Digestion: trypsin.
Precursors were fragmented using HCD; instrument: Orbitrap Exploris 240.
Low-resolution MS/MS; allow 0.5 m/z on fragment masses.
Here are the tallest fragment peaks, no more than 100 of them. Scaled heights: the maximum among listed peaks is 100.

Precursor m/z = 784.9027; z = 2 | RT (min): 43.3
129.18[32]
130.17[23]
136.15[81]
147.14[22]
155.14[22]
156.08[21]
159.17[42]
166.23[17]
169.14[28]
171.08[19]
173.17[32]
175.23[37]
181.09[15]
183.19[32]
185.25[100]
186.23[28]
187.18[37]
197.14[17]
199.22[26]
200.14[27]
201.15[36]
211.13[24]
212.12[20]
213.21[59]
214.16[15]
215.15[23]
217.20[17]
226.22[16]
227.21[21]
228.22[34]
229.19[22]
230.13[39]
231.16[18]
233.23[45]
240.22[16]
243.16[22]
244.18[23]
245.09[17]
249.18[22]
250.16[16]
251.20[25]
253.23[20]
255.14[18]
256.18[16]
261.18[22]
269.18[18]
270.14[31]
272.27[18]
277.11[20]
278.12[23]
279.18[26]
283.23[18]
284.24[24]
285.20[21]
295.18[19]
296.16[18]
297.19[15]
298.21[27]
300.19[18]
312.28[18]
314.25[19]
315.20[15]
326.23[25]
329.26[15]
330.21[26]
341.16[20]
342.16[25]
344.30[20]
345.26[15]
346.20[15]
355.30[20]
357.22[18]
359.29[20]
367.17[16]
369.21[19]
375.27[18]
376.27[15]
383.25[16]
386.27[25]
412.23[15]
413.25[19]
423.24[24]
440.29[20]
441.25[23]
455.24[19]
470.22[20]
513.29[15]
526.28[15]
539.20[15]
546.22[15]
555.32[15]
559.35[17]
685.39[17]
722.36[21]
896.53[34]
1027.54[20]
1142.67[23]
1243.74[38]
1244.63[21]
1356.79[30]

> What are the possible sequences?
VILTDMSSYAEALR, high, 99%

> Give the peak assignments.
175.23 (y1); 359.29 (y3); 559.35 (y5); 722.36 (y6); 896.53 (y8); 1027.54 (y9); 1142.67 (y10); 1243.74 (y11); 1356.79 (y12); 213.21 (b2); 326.23 (b3); 185.25 (a2); 136.15 (imm. Y); 1244.63 (y11 13C)